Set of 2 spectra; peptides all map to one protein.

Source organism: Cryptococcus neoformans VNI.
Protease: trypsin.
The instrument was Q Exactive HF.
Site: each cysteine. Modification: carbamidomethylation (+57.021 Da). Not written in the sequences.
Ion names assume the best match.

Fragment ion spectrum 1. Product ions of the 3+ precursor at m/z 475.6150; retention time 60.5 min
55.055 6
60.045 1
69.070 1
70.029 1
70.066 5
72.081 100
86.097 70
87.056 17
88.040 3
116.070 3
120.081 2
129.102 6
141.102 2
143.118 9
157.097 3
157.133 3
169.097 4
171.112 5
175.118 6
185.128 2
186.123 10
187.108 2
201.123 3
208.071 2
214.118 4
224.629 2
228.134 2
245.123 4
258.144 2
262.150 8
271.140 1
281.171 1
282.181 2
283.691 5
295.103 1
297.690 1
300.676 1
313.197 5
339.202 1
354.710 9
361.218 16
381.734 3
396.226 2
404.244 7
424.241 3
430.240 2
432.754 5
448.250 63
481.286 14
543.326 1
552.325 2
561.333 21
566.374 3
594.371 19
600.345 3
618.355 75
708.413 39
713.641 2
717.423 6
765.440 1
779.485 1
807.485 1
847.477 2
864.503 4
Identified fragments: [(175.118, "y1"), (262.150, "y2"), (361.218, "y3"), (448.250, "y4"), (224.629, "y4++"), (561.333, "y5"), (281.171, "y5++"), (618.355, "y6"), (717.423, "y7"), (157.097, "b2"), (313.197, "b3"), (481.286, "b5"), (594.371, "b6"), (297.690, "b6++"), (708.413, "b7"), (354.710, "b7++"), (807.485, "b8"), (404.244, "b8++"), (864.503, "b9"), (432.754, "b9++"), (245.123, "y2-NH3"), (430.240, "y4-H2O"), (543.326, "y5-H2O"), (600.345, "y6-H2O"), (300.676, "y6-H2O++"), (847.477, "b9-NH3"), (424.241, "b9-NH3++"), (129.102, "a2"), (566.374, "a6"), (779.485, "a8"), (141.102, "PA-CO internal"), (143.118, "GL-CO internal"), (157.133, "AI-CO internal"), (169.097, "PA internal"), (171.112, "GL internal"), (185.128, "AI internal"), (186.123, "NV-CO internal"), (187.108, "SV internal"), (201.123, "LS internal"), (214.118, "NV internal"), (228.134, "IN internal"), (258.144, "GLS internal"), (271.140, "NVG internal"), (282.181, "PAI internal"), (396.226, "PAIN internal"), (60.045, "Imm-S"), (70.066, "Imm-P"), (72.081, "Imm-V"), (86.097, "Imm-L/I"), (87.056, "Imm-N")]
Interpretation: GVRPAINVGLSVSR
Probability correct: 0.99

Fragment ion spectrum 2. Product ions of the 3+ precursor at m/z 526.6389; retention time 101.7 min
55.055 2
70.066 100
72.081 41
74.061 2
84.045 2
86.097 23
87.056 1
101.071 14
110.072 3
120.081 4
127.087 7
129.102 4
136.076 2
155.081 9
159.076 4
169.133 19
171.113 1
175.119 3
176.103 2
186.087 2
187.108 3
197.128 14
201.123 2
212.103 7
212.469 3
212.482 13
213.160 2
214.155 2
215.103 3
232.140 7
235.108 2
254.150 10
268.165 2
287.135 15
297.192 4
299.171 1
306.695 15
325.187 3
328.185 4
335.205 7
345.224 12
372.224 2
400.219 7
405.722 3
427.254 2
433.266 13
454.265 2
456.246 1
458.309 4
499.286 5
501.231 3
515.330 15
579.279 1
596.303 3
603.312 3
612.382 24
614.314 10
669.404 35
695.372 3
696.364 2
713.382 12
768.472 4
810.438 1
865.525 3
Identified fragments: [(175.119, "y1"), (232.140, "y2"), (345.224, "y3"), (458.309, "y4"), (515.330, "y5"), (612.382, "y6"), (306.695, "y6++"), (669.404, "y7"), (335.205, "y7++"), (768.472, "y8"), (865.525, "y9"), (433.266, "y9++"), (159.076, "b2"), (287.135, "b3"), (400.219, "b4"), (499.286, "b5"), (614.314, "b6"), (713.382, "b7"), (810.438, "b8"), (596.303, "b6-H2O"), (695.372, "b7-H2O"), (74.061, "a1"), (372.224, "a4"), (127.087, "GP-CO internal"), (155.081, "GP internal"), (169.133, "VP-CO internal"), (171.113, "GL internal"), (186.087, "GQ internal"), (187.108, "VD-CO internal"), (197.128, "VP internal"), (212.103, "GPG internal"), (213.160, "IV internal"), (215.103, "VD internal"), (254.150, "PVG internal"), (268.165, "PGL internal"), (299.171, "GQI internal"), (325.187, "GPGL internal"), (328.185, "IVD internal"), (427.254, "IVDV internal"), (456.246, "QIVD internal"), (70.066, "Imm-P"), (72.081, "Imm-V"), (84.045, "Imm-Q-NH3"), (86.097, "Imm-L/I"), (101.071, "Imm-Q")]
Interpretation: TGQIVDVPVGPGLLGR
Probability correct: 0.99

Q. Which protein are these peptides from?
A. ATP synthase subunit alpha (CNAG_05750, J9VP88).

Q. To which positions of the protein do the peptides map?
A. TGQIVDVPVGPGLLGR (122-137), GVRPAINVGLSVSR (391-404).

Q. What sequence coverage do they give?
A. covered=30; length=540 residues; coverage=6%